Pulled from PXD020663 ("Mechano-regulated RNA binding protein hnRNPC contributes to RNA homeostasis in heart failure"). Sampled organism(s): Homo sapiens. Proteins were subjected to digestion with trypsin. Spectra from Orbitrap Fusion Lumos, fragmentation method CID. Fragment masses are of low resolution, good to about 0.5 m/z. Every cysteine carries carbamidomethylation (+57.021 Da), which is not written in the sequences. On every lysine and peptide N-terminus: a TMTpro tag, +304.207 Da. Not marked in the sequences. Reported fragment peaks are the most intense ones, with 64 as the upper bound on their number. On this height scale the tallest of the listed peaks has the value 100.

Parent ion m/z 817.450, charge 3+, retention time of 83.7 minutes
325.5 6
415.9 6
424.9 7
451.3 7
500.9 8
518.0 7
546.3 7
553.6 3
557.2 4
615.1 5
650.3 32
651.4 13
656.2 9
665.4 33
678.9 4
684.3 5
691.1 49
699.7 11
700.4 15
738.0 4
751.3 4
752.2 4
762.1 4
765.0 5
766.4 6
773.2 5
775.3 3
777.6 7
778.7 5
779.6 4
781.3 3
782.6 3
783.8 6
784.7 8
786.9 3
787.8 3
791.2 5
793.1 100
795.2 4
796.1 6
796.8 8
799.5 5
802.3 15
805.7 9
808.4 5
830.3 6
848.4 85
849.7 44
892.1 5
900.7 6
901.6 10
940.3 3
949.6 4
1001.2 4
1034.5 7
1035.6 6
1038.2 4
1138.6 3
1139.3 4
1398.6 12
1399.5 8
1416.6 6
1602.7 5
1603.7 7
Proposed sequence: QLP[Oxidation]QNVLDTSWPTPPPALR - tentative
Measured neutral mass: 2449.328 Da
Assignments:
- b11-H2O^2+, 793.1
- y8, 848.4
- b9^2+, 665.4
- y6, 650.3
- b11^2+, 802.3
- y6 isotope, 651.4
- b10-H2O, 1398.6
- b10-H2O^2+, 699.7
- b9-H2O^2+, 656.2
- b6^2+, 500.9
- b10-H2O isotope, 1399.5
- y9^2+, 518.0
- y9, 1034.5
- y8^2+, 424.9
- b11 isotope, 1603.7
- b2, 546.3
- y9 isotope, 1035.6
- y8-H2O, 830.3
- b10, 1416.6
- b11, 1602.7
- y7, 751.3
- b14^2+, 949.6
- b18^2+, 1138.6
- y14^2+, 775.3